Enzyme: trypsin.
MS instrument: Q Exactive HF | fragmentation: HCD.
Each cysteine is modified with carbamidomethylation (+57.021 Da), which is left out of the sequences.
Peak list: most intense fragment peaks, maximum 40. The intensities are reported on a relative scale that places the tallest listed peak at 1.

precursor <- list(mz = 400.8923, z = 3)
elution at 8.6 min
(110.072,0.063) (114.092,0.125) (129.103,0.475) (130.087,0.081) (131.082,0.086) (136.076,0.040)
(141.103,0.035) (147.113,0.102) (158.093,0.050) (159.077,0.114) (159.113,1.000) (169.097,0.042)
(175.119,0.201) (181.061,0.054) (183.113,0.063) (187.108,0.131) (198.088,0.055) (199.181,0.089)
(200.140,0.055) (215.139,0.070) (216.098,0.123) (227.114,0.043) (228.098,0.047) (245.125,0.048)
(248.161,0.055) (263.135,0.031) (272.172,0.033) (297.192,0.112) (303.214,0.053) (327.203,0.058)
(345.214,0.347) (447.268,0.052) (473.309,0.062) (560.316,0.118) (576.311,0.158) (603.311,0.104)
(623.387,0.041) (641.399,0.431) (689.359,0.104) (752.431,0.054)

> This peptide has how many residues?
12 residues long.

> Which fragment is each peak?
mz,ion
147.11,y1
248.16,y2
345.21,y3
473.31,y4
641.40,y6
187.11,b2
129.10,y1-H2O
130.09,y1-NH3
327.20,y3-H2O
623.39,y6-H2O
752.43,y7-NH3
169.10,b2-H2O
159.11,a2
131.08,internal AS-CO
159.08,internal AS
198.09,internal SQ-H2O
200.14,internal AK
216.10,internal SQ
297.19,internal PAK

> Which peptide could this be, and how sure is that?
SVASSQPAKPTK
Match confidence: almost certain

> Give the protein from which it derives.
Tight junction protein 1 (Tjp1, P39447), residues 175 to 186.

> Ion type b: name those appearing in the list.
b2.

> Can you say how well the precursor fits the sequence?
The m/z calculates to 400.8909, so the error is +3.4 ppm.